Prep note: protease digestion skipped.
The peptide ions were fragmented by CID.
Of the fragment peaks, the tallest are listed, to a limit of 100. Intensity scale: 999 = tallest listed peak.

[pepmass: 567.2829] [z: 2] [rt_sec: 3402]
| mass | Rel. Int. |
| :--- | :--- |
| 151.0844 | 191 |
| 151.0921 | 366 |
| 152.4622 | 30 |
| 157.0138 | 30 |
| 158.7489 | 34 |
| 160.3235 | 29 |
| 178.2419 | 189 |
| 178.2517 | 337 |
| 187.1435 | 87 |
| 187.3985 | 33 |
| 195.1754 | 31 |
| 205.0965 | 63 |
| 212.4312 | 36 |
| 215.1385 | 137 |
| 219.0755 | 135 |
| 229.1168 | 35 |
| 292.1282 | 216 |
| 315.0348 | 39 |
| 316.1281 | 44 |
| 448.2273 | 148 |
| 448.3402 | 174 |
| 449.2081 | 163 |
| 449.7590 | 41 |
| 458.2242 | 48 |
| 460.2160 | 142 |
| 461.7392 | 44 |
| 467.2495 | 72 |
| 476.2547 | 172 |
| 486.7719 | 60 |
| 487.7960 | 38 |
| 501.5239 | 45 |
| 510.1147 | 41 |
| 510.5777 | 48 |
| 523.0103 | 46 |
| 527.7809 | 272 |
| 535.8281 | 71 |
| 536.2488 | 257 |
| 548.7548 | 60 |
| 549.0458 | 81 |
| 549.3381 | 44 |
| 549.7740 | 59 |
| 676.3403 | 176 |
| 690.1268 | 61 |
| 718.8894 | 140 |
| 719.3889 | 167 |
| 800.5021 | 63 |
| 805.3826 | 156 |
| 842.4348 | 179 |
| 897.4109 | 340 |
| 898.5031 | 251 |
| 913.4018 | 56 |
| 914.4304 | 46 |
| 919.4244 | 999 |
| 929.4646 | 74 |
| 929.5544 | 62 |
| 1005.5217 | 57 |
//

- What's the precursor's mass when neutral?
  1132.551 Da; that is (m/z − 1.00728) times 2.

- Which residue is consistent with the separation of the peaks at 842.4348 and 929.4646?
  Observed 87.0298, residue mass 87.0320, matched to serine (S).

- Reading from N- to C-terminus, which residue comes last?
  Tryptophan, written W.

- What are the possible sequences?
  TLNEDLRSW, probability 99%

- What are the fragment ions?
  m/z 205.0965: y(1)
m/z 292.1282: y(2)
m/z 448.2273: y(3)
m/z 676.3403: y(5)
m/z 805.3826: y(6)
m/z 919.4244: y(7)
m/z 460.2160: y(7)^2+
m/z 215.1385: b(2)
m/z 458.2242: b(4)
m/z 842.4348: b(7)
m/z 929.4646: b(8)
m/z 187.1435: a(2)